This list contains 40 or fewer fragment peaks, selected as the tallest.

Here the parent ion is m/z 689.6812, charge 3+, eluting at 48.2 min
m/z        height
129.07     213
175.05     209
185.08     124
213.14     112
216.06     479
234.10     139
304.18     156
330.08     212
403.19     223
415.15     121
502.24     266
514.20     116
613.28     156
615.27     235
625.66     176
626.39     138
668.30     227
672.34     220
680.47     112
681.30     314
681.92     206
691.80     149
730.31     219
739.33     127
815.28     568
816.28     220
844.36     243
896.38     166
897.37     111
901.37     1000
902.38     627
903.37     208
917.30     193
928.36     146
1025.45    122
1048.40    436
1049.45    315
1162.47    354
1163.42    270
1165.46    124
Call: LRDEVSDLNEDLYETKK [99%]
Mods: none; Chemical formula: C88H143N23O34; Theoretical neutral mass: 2066.0168 Da; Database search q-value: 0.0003; Protein: Uncharacterized protein (A0A913XQA7); Observed mass: 2066.022 Da
Marked peaks: y1-H2O+ at 129.07, b4+ at 514.20, b5+ at 613.28, y5+ at 668.30, a6+ at 672.34, b12-NH3++ or b12-H2O++ at 691.80, b7+ at 815.28, b7+ isotope at 816.28, y7+ at 896.38, y7+ isotope at 897.37, b8+ at 928.36, y8+ at 1025.45

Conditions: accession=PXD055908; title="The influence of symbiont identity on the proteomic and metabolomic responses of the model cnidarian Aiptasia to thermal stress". This one is from Exaiptasia diaphana. Digestion enzyme: trypsin. MS instrument: Orbitrap Fusion Lumos | fragmentation: HCD. The fragment scans are low resolution (about ±0.5 m/z).